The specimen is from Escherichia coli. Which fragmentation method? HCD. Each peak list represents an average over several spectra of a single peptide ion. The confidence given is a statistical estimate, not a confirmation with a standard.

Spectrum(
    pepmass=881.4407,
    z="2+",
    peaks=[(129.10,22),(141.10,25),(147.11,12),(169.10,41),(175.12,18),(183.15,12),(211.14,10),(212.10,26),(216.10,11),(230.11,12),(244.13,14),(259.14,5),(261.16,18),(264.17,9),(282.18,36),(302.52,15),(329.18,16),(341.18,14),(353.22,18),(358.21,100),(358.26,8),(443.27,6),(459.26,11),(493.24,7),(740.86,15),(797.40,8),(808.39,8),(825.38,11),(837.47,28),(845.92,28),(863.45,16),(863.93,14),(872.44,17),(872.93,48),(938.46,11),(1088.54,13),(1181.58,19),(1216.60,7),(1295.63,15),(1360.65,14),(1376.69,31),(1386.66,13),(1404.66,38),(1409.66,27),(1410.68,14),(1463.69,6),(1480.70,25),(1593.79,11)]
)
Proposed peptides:
#1 APLANNGSVLEQSTPNK with a sodium ion in place of a proton (+21.982 Da); the site is not settled (99%)
From protein: Glucose-1-phosphatase (agp, P19926); Species: Escherichia coli
Fragment matches: 147.11 -> y1; 261.16 -> y2; 358.21 -> y3; 459.26 -> y4; 825.38 -> y7; 938.46 -> y8; 1181.58 -> y11; 1295.63 -> y12; 1409.66 -> y13; 1480.70 -> y14; 740.86 -> y14²⁺; 1593.79 -> y15; 797.40 -> y15²⁺; 845.92 -> y16²⁺; 169.10 -> b2; 282.18 -> b3; 353.22 -> b4; 1088.54 -> b11; 1216.60 -> b12; 1404.66 -> b14; 129.10 -> y1-H2O; 244.13 -> y2-NH3; 341.18 -> y3-NH3; 1463.69 -> y14-NH3; 264.17 -> b3-H2O; 1386.66 -> b14-H2O; 141.10 -> a2; 1376.69 -> a14; 872.44 -> p-H2O²⁺; 872.93 -> p-NH3²⁺; 183.15 -> internal PL-CO; 211.14 -> internal PL; 212.10 -> internal PN; 216.10 -> internal QS; 1410.68 -> y13+i